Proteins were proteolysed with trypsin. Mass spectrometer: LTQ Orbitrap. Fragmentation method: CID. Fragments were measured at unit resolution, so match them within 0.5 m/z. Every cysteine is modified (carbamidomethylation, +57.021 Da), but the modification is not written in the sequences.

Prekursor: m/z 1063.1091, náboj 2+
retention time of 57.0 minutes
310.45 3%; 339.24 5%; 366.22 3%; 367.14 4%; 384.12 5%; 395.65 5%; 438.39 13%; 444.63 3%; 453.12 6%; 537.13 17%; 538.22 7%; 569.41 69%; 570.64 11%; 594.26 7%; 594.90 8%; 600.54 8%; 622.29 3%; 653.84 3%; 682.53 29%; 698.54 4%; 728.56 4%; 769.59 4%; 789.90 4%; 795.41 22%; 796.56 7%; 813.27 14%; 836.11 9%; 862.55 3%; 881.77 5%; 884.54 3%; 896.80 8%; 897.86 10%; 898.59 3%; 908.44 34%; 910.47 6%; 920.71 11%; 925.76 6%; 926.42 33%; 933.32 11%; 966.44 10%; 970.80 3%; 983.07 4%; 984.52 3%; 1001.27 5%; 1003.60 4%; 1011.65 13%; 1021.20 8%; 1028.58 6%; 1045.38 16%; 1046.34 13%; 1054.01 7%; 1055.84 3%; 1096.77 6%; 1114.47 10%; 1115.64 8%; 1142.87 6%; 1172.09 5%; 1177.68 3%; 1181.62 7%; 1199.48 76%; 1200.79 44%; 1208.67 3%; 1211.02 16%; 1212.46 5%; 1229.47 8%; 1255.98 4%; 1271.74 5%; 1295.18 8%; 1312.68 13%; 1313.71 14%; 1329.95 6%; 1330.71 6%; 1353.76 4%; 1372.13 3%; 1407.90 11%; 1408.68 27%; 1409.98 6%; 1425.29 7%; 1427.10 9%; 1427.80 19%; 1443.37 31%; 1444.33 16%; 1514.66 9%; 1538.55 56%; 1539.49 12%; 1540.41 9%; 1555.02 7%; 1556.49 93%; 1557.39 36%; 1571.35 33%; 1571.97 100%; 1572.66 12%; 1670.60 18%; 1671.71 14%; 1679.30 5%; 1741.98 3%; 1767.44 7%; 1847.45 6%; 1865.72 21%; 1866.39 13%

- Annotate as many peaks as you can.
  569.41 y5 | 682.53 y6 +L | 795.41 y7 +L | 1011.65 y9 +DT | 1199.48 y11 +GM | 1312.68 y12 +L | 1427.80 y13 +D | 1514.66 y14 +S | 1571.97 y15 +G | 1670.60 y16 +V | 836.11 y16++ | 1741.98 y17 +A | 384.12 b4 | 813.27 b9 | 926.42 b10 +L | 1114.47 b12 +GM | 1229.47 b13 +D | 1443.37 b15 +TL | 1556.49 b16 +L | 1865.72 b19 +PLV | 1181.62 y11-H2O | 897.86 y18-H2O++ | 366.22 b4-H2O | 367.14 b4-NH3 | 537.13 b6-NH3 | 594.26 b7-NH3 | 908.44 b10-H2O | 966.44 b11-NH3 | 1212.46 b13-NH3 | 1538.55 b16-H2O | 1054.01 prec-H2O++ | 538.22 b6-NH3 M+1 | 796.56 y7 M+1 | 1115.64 b12 M+1 | 1444.33 b15 M+1 | 1539.49 b16-H2O M+1 | 1557.39 b16 M+1 | 1671.71 y16 M+1

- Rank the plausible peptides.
    QALAAVGSDLGMDTLLPLVLK | firm, 99%

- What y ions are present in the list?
  y5, y6, y7, y9, y11, y12, y13, y14, y15, y16 and y17.

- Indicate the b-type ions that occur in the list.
  b4, b9, b10, b12, b13, b15, b16 and b19.

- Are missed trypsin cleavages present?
  Missed cleavages: none.